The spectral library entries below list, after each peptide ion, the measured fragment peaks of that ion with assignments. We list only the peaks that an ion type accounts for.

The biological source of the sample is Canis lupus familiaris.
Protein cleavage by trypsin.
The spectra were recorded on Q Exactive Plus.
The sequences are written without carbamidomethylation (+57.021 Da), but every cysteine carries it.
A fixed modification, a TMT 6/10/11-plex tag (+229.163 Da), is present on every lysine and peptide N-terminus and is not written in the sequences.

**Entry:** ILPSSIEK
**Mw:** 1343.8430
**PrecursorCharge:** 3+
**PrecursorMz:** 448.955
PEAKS
102.055 [11%] "imm. E"
173.128 [23%] "int SI-CO"
183.149 [16%] "int LP-CO"
201.124 [4%] "int SI"
211.144 [7%] "int LP"
230.170 [70%] "intact tag"
244.158 [7%] "y2-H2O 2+"
315.259 [20%] "a1"
343.254 [59%] "b1"
376.275 [74%] "y1"
428.345 [4%] "a2"
456.338 [92%] "b2"
487.307 [15%] "y2-H2O"
505.318 [100%] "y2"
612.428 [5%] "a4"
618.401 [11%] "y3"
622.413 [19%] "b4-H2O"
640.422 [17%] "b4"
699.456 [12%] "a5"
705.431 [6%] "y4"
709.444 [28%] "b5-H2O"
727.455 [30%] "b5"
Match confidence: high, 99%